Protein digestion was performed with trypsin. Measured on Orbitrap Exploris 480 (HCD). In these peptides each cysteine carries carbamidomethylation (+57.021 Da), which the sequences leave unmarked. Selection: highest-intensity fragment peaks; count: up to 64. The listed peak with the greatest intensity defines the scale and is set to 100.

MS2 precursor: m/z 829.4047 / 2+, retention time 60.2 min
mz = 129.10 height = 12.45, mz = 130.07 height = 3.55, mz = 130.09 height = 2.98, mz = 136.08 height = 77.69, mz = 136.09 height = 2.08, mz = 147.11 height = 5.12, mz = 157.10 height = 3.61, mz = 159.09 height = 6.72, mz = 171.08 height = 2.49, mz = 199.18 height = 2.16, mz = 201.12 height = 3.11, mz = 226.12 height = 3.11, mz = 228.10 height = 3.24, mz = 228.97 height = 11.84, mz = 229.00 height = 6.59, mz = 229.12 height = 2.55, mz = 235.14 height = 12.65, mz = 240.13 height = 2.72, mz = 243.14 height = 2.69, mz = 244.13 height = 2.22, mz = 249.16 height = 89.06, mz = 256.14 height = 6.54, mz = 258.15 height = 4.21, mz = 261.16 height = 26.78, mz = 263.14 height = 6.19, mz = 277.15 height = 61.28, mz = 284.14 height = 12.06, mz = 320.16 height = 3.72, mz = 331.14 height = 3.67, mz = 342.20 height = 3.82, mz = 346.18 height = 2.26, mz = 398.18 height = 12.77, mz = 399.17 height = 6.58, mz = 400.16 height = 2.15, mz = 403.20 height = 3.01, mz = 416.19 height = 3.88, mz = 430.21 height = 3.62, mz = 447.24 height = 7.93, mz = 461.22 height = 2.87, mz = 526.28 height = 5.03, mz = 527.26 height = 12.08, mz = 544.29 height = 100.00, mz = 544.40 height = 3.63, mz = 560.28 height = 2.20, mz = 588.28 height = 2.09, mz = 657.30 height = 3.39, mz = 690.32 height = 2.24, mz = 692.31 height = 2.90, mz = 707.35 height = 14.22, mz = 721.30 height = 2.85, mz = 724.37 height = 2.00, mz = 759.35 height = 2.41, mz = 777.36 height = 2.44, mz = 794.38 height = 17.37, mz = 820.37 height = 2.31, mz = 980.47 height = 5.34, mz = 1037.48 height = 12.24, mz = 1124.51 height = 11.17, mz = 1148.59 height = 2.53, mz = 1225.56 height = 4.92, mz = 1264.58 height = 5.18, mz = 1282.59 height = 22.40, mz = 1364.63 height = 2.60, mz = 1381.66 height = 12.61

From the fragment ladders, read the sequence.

Neutral precursor mass: 1656.795 Da, from m/z 829.4047 at charge 2+.

From a start of water plus a proton (19.018), the y ions read from the C-terminal end:
y1 147.11: +128.09 = K
y2 261.16: +114.05 = N
y3 447.24: +186.08 = W
y4 544.29: +97.05 = P
y5 707.35: +163.06 = Y
y6 794.38: +87.03 = S
y7 980.47: +186.09 = W
y8 1037.48: +57.01 = G
y9 1124.51: +87.03 = S
y10 1225.56: +101.05 = T
y11 1282.59: +57.03 = G
y12 1381.66: +99.07 = V
The whole peptide (MH+) lies 276.14 above the last y ion, matching a mass that would fit L/I + Y

Together the steps give {276.14}VGTSGWSYPWNK, with each open stretch written as its mass.

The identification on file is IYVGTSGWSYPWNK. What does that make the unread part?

Gap 276.14 -> IY (276.147)
Peptide mass: 1656.794 Da (calculated).

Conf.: 0.99
Peaks accounted for:
y4	544.29
a2	249.16
imm. Y	136.08
b2	277.15
y2	261.16
y11	1282.59
y6	794.38
y5	707.35
internal PWN	398.18
internal YV-CO	235.14
y12	1381.66
y1-H2O	129.10
y8	1037.48
y4-NH3	527.26
internal PW	284.14
y9	1124.51
y3	447.24
imm. W	159.09
internal PW-CO	256.14
internal YV	263.14
y7	980.47
y11-H2O	1264.58
y1	147.11
y4-H2O	526.28
y10	1225.56
internal VGT	258.15
internal YVG	320.16
internal SGW	331.14
y3-NH3	430.21
internal VG	157.10
y1-NH3	130.09
internal VGT-H2O	240.13
y2-H2O	243.14
y12-NH3	1364.63
y6-NH3	777.36
y5-NH3	690.32
y2-NH3	244.13